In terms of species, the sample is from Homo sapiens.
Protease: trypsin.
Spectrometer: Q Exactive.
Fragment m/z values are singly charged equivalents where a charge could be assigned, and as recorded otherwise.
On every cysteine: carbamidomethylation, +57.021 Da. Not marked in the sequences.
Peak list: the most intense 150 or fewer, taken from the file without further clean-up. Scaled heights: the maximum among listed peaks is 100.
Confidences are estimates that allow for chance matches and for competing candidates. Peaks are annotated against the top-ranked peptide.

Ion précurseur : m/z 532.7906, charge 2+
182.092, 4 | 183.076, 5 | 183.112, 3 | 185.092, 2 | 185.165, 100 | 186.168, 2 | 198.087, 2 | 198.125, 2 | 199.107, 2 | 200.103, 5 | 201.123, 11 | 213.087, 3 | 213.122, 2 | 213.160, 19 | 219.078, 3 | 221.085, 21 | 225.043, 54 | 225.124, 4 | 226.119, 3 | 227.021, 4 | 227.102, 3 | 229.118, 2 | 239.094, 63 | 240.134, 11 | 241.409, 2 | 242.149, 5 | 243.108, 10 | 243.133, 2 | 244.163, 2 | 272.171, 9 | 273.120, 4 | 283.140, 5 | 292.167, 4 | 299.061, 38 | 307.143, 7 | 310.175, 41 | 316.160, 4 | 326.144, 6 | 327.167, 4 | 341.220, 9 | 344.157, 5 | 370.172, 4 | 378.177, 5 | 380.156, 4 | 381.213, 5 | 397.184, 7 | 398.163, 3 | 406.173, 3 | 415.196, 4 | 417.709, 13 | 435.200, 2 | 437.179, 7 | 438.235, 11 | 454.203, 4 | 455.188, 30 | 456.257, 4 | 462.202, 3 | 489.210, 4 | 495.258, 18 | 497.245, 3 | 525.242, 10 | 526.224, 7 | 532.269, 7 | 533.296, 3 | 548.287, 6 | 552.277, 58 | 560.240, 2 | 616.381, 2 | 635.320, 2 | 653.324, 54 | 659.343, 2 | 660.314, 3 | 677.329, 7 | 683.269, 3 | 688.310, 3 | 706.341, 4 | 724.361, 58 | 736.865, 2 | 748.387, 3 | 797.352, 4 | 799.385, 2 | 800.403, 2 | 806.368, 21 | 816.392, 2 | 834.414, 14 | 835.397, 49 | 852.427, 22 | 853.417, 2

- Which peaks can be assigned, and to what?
  310.18 y2 +YK; 381.21 y3 +A; 438.24 y4 +G; 495.26 y5 +G; 552.28 y6 +G; 653.32 y7 +T; 327.17 y7++; 724.36 y8 +A; 852.43 y9 +Q; 213.16 b2 +VI; 341.22 b3 +Q; 292.17 y2-H2O; 635.32 y7-H2O; 706.34 y8-H2O; 834.41 y9-H2O; 835.40 y9-NH3; 417.71 y9-H2O++; 185.17 a2; 200.10 int(QA); 242.15 int(IQ); 243.11 int(GGGA); 273.12 int(TGGG); 186.17 a2 isotope

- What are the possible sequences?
    VIQATGGGAYK - almost certain, 99%

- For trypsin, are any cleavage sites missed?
  Missed sites: 0.

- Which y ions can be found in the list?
  y2, y3, y4, y5, y6, y7, y8 and y9.